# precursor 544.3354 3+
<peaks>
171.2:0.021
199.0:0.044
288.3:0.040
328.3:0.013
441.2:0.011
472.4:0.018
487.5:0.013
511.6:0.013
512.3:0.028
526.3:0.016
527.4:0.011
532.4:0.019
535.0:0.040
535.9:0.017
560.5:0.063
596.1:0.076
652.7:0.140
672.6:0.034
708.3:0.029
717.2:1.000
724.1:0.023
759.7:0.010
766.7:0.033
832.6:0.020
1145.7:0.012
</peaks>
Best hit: VVEIAPAPKLPLDIR (confidence 99%)
Theoretical neutral mass: 1629.9818 Da | Precursor mass error: +1.6 ppm | Share of listed intensity explained: 85% | Backbone bonds with an ion: 6 of 14 | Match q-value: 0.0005 | Measured neutral mass: 1629.984 Da | Residues the ladder does not order: P6-D13, I14-R15
Fragment annotation:
ion	m/z
y13^2	717.2
y12^2	652.7
y11^2	596.1
y10^2	560.5
b2	199.0
y2	288.3
b13^2	672.6
y14^2	766.7
b5	512.3
a2	171.2
b3	328.3

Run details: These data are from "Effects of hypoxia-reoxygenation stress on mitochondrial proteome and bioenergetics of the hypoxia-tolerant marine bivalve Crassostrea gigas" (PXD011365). Taxonomy: Magallana gigas. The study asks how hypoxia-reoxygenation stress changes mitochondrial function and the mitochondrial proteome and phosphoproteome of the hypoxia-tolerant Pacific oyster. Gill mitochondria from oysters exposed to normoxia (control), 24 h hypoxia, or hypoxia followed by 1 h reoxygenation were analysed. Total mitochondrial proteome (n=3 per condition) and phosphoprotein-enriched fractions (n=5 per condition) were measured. Sample conditions: material: gill mitochondria. Protease used: trypsin. The fragments were produced by CID. Fragment masses are of low resolution, good to about 0.5 m/z.